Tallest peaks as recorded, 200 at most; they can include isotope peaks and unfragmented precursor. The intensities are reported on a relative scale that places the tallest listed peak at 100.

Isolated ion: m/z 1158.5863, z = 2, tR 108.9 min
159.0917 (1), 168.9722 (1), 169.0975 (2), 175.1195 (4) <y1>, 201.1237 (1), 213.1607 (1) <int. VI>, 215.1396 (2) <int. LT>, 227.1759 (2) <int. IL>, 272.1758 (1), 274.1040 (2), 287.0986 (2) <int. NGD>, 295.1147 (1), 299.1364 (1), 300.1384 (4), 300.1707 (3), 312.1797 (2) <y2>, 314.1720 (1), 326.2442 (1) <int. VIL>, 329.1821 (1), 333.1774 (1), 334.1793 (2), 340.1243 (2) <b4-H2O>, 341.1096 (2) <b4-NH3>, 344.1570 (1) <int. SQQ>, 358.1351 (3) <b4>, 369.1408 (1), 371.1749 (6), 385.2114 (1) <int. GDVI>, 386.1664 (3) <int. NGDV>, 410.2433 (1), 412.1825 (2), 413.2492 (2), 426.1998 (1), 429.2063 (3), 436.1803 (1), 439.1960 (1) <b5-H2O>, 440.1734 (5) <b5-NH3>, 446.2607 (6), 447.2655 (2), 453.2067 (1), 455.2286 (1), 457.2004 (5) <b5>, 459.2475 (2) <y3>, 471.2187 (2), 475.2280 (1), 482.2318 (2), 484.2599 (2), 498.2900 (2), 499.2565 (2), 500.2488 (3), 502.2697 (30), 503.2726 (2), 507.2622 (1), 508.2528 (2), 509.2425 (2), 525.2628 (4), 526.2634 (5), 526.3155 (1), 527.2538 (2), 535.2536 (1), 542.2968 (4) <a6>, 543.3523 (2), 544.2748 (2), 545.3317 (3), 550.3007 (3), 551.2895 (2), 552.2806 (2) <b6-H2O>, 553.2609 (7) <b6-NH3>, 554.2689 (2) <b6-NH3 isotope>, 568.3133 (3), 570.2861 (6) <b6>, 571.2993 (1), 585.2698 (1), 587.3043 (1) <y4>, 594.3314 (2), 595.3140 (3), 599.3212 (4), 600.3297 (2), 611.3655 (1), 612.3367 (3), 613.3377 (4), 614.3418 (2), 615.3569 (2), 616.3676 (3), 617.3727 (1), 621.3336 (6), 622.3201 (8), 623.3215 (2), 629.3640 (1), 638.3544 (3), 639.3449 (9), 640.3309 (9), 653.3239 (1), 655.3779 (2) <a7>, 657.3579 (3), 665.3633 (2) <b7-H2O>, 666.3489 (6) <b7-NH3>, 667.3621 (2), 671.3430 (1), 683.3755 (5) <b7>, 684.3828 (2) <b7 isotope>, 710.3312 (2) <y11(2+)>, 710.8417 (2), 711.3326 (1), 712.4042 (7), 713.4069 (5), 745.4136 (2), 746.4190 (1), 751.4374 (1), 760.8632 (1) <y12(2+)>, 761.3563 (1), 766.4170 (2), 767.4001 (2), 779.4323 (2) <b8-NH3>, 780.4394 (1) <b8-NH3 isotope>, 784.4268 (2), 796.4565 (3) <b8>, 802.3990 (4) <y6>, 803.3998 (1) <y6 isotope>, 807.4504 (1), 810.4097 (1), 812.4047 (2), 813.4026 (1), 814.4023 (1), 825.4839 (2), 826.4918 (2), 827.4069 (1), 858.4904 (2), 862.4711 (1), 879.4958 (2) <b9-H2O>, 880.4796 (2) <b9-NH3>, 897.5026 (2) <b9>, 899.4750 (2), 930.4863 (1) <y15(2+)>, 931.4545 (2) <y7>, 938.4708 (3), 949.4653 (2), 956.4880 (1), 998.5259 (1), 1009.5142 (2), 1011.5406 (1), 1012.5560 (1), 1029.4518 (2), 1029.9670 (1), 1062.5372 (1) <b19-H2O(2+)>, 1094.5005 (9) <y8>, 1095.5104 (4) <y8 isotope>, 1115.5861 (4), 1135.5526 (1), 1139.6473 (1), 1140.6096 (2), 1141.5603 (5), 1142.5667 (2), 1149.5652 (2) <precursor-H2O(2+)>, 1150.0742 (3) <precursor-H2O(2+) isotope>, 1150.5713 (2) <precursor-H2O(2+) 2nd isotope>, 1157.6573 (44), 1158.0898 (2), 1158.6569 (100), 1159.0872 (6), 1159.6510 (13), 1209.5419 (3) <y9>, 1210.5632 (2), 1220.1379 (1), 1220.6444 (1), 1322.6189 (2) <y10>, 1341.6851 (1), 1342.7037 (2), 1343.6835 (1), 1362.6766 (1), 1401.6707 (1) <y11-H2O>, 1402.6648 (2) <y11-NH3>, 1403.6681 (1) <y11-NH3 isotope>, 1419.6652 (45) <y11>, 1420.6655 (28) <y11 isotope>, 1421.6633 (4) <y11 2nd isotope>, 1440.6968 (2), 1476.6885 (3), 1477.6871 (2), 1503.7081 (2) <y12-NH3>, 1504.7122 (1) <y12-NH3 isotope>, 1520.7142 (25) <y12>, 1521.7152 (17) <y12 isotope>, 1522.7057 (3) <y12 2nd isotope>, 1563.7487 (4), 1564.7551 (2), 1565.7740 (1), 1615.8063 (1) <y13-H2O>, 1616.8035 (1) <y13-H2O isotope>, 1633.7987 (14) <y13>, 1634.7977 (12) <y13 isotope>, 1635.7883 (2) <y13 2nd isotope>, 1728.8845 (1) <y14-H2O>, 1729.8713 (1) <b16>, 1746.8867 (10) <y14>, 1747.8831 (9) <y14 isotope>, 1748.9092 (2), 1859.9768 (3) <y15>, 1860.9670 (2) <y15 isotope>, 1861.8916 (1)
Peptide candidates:
1) ANGDVILLTPLDYESQQFHR	0.98
Formula: C103H158N28O33 | Calculated monoisotopic mass: 2315.1546 Da | Precursor mass error: +1.5 ppm | Matched intensity: 41% | Bond coverage: 15 of 19 | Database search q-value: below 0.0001 | Precursor neutral mass: 2315.158 Da | Stretches of unproven order: A1-D4, S15-Q16

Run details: Taxonomy: Nematostella vectensis. Proteins were subjected to digestion with trypsin. Instrument used: Q Exactive. Fragmentation used: HCD.